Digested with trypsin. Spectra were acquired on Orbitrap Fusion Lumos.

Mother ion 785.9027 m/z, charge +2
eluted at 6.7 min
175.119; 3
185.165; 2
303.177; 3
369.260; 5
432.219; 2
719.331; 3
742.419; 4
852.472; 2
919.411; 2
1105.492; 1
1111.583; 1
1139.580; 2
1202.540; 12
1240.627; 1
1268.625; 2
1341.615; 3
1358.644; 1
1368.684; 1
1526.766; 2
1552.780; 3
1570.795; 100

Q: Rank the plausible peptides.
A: {"IVRPWAEGTEEGAR": "99%"}

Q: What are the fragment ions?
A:
175.119	y1
185.165	a2
303.177	y3
369.260	b3
432.219	y4
719.331	y7
852.472	b7
919.411	y9
1105.492	y10
1111.583	a10
1139.580	b10
1202.540	y11
1240.627	a11
1268.625	b11
1341.615	y12-NH3
1358.644	y12
1570.795	precursor

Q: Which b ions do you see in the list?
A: b3, b7, b10 and b11.